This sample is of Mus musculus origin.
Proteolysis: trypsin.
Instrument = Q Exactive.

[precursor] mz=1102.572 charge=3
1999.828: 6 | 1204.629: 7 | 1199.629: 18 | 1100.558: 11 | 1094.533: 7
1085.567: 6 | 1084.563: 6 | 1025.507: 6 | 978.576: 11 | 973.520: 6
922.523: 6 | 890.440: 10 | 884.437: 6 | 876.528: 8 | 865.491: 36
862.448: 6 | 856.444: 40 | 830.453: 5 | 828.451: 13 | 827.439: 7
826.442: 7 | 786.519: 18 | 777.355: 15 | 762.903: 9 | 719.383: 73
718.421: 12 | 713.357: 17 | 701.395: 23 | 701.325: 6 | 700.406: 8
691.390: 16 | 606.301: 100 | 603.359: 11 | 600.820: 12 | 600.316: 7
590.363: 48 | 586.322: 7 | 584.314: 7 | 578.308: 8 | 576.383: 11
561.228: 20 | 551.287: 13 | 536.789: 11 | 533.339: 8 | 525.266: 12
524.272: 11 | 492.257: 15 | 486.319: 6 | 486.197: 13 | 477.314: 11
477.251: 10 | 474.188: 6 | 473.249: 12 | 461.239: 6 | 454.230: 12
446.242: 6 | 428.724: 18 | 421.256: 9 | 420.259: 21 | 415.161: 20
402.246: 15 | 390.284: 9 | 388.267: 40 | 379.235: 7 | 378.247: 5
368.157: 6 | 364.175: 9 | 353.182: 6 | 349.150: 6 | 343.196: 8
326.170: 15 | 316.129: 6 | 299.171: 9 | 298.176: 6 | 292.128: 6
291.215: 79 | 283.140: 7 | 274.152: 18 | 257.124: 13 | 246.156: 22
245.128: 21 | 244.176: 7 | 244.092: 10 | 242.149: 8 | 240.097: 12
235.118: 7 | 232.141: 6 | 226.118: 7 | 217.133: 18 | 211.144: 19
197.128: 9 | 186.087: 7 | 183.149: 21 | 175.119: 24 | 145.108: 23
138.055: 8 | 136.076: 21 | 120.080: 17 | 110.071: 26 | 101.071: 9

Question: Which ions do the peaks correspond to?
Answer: 291.215 -> y1, 420.259 -> y2, 533.339 -> y3, 590.363 -> y4, 718.421 -> y5, 865.491 -> y6, 978.576 -> y7, 827.439 -> y13^2, 274.152 -> b1, 492.257 -> b3, 606.301 -> b4, 719.383 -> b5, 856.444 -> b6, 428.724 -> b6^2, 477.251 -> b7^2, 1100.558 -> b8, 1199.629 -> b9, 600.316 -> b9^2, 762.903 -> b12^2, 862.448 -> b14^2, 402.246 -> y2-H2O, 700.406 -> y5-H2O, 701.395 -> y5-NH3, 246.156 -> a1, 578.308 -> a4, 691.390 -> a5, 828.451 -> a6, 183.149 -> internal-PL-CO, 186.087 -> internal-AN, 197.128 -> internal-VP, 211.144 -> internal-PL, 217.133 -> internal-PF-CO, 235.118 -> internal-HP, 242.149 -> internal-QL, 244.092 -> internal-DQ, 245.128 -> internal-PF, 257.124 -> internal-QQ, 292.128 -> internal-YQ, 299.171 -> internal-ANI, 326.170 -> internal-PLD, 349.150 -> internal-QGY, 446.242 -> internal-FANI, 454.230 -> internal-PLDQ, 525.266 -> internal-PLDQA, 101.071 -> Q immonium, 110.071 -> H immonium, 120.080 -> F immonium, 136.076 -> Y immonium, 145.108 -> cleaved tag

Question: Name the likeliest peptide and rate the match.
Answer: [iTRAQ4plex]-EFANIHPFVPLDQAQGYQQLFQGLEK[iTRAQ4plex] (near certain, 99%)